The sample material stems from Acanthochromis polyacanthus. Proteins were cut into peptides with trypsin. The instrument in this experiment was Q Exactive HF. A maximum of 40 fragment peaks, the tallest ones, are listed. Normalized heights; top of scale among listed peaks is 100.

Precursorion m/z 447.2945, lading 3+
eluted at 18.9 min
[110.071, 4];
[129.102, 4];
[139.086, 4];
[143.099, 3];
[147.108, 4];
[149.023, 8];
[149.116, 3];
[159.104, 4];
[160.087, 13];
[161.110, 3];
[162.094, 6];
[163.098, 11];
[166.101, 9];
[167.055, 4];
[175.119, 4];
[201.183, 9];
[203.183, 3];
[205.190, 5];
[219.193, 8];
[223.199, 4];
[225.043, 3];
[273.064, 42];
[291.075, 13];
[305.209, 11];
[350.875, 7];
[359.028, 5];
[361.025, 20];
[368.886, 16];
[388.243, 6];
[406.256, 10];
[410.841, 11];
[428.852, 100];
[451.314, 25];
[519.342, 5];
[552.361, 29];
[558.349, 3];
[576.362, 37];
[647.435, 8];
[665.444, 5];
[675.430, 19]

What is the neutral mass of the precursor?
Evaluating 3 × (m/z − 1.00728) gives 1338.862 Da.

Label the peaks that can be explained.
y1 +K(itraq8) at 451.314; y2 +T at 552.361; y3 +I at 665.444; b1 +(itraq8)-T at 406.256; b2 +I at 519.342; b3 +G at 576.362; b4 +V at 675.430; y3-H2O at 647.435; b3-H2O at 558.349; tag ion at 305.209

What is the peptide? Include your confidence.
1. (itraq8)-TIGVITK(itraq8): 0.99